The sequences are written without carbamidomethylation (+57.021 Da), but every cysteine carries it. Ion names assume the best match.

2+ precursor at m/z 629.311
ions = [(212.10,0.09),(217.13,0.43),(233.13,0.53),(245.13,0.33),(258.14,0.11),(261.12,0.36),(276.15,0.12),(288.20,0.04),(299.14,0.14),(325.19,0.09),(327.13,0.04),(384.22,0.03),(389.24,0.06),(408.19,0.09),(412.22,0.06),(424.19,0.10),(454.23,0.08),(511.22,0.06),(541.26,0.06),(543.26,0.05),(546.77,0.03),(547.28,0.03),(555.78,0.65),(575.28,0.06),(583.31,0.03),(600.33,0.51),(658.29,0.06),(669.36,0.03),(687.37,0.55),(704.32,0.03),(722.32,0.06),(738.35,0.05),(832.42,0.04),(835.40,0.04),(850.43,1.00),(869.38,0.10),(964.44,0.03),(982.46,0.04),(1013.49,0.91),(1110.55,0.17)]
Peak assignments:
y2: 276.15
y3: 389.24
y5: 600.33
y6: 687.37
y7: 850.43
y8: 1013.49
y9: 1110.55
y9^2+: 555.78
b2: 245.13
b3: 408.19
b5: 658.29
b7: 869.38
b8: 982.46
y2-18: 258.14
y5-17: 583.31
y6-18: 669.36
y7-18: 832.42
y9-18^2+: 546.77
a2: 217.13
PN internal: 212.10
PY-28 internal: 233.13
PY internal: 261.12
YY-28 internal: 299.14
PNI internal: 325.19
YY internal: 327.13
SPNI internal: 412.22
PYY internal: 424.19
PNIE internal: 454.23
PYYS internal: 511.22
PYYSPN internal: 722.32
Best hit: FPYYSPNIEK (99%)
Modified residues: none; Calculated monoisotopic mass: 1256.6077 Da; Explained intensity: 94%; Cleavages seen: 7 of 9; From protein: Large ribosomal subunit protein bL19 (rplS, O67767); Protein's organism: Aquifex aeolicus; Specificity: one end was not made by the enzyme; Order not shown by the fragments: P6-N7, E9-K10

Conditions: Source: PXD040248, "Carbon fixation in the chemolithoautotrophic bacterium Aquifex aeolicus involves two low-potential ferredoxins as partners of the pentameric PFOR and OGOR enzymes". The sample derives from Aquifex aeolicus. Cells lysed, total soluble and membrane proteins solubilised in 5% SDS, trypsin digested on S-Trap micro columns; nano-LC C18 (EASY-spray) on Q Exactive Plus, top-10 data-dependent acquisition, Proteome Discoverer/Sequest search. Experimental condition: strain: VF5; material: cells; medium: SME mineral medium with thiosulfate under H2/CO2; time: late exponential phase; extract: total protein extract (5% SDS), S-Trap digestion. enzyme=trypsin. The peptide ions were fragmented by HCD.